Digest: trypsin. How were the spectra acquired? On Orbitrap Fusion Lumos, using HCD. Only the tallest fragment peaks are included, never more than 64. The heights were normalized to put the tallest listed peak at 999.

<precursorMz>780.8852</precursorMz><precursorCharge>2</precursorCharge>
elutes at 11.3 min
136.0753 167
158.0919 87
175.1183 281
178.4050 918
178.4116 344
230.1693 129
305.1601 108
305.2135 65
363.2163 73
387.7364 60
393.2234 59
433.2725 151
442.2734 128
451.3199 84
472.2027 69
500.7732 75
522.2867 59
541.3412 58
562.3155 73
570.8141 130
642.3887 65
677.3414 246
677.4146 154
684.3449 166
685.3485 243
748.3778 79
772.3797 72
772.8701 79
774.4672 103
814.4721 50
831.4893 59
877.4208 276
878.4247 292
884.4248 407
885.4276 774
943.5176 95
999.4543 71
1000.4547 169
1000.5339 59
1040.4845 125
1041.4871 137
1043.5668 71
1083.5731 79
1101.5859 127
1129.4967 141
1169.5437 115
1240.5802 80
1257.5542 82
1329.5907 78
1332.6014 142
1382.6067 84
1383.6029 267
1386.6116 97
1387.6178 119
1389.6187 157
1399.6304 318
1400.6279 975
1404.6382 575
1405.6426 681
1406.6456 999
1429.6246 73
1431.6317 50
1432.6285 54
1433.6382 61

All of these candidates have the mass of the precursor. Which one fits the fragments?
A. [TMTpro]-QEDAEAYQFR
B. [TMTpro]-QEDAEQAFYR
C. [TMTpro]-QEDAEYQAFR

Answer: C
Per candidate, the matched b and y ions number 9 for A, 9 for B and 11 for C.

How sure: 99%
Matched peaks:
y7: 884.4248
b5 13C: 878.4247
y1: 175.1183
b5: 877.4208
b3: 677.3414
immonium Y: 136.0753
y5: 684.3449
b1: 433.2725
b6 13C: 1041.4871
b6: 1040.4845
y2-NH3: 305.1601
y1-NH3: 158.0919
b4: 748.3778
b2: 562.3155
y8: 999.4543
whole tag: 305.2135
y3: 393.2234